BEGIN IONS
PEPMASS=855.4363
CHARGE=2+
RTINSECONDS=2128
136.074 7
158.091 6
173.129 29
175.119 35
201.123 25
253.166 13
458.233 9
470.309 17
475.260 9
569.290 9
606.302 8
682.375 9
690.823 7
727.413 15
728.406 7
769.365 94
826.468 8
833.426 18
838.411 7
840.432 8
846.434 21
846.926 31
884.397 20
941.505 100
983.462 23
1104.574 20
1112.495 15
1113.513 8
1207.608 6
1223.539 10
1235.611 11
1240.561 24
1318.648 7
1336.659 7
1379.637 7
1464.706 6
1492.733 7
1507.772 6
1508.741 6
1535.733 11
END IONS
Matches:
1. SILRQEVDYMTQAR	99%
Bonds covered: 11 of 13
Order not shown by the fragments: S1-I2, L3-R4
Fragment matches: 941.505 b8; 769.365 y6; 175.119 y1; 846.926 p-NH3²⁺; 173.129 a2; 201.123 b2; 1240.561 y10; 983.462 y8; 846.434 p-H2O²⁺; 1104.574 b9; 884.397 y7; 470.309 b4; 1112.495 y9; 727.413 b6; 1235.611 b10; 1535.733 b13; 1223.539 y10-NH3; 475.260 y4; 458.233 y4-NH3; 606.302 y5; 826.468 b7; 1379.637 y11-NH3; 1336.659 b11; 1318.648 b11-H2O; 136.074 imm(Y); 1492.733 y12-NH3; 158.091 y1-NH3; 1464.706 b12; 1207.608 a10

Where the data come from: Experimental condition: run type: standard. Fragmentation method: HCD. The peptides are synthetic standards.